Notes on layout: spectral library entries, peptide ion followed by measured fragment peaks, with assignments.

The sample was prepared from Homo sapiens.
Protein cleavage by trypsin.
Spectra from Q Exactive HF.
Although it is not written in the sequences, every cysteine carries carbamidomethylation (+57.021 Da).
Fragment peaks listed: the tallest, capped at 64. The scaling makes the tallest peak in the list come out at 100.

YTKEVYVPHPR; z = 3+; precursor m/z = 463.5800
103.062	8	?
110.071	14	imm H
117.265	7	?
120.081	13	?
129.102	59	?
136.076	86	imm Y
147.113	8	?
166.061	10	?
175.119	29	y1
192.102	10	?
208.905	11	?
235.119	16	internal PH
237.123	9	a2
253.645	17	y4^2
255.146	12	y2-NH3
271.509	7	?
272.171	48	y2
330.827	6	?
369.871	10	?
397.256	8	?
409.231	17	y3
506.284	100	y4
605.359	10	y5
621.330	9	b5
785.388	8	?
995.246	9	?
Assignment confidence: good, 90%